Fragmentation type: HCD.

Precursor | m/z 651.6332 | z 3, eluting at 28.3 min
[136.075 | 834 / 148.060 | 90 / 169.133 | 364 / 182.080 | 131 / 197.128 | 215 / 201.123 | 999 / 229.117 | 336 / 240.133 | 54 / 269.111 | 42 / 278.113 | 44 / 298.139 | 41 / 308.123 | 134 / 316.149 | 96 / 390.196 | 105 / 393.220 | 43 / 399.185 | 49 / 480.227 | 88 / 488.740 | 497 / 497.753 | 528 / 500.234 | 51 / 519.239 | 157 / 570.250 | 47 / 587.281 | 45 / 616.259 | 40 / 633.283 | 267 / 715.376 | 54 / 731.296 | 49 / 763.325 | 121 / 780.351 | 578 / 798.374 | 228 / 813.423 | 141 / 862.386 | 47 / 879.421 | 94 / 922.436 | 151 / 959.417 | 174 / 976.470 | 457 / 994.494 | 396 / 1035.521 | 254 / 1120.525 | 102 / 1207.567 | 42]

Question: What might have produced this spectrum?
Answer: DLSTTGGNSGSPVFNEKNE
P(correct): 99%

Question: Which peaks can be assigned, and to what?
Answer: 148.060 is y1 | 169.133 is int. PV-28 | 197.128 is int. PV | 201.123 is a2 | 229.117 is b2 | 298.139 is b3-18 | 316.149 is b3 | 390.196 is y3 | 399.185 is b4-18 | 480.227 is y8-17(2+) | 488.740 is y8(2+) | 500.234 is b5-18 | 519.239 is y4 | 587.281 is int. PVFNE | 616.259 is y5-17 | 633.283 is y5 | 715.376 is int. PVFNEK | 763.325 is y6-17 | 780.351 is y6 | 862.386 is y7-17 | 879.421 is y7 | 976.470 is y8 | 1120.525 is y10 | 1207.567 is y11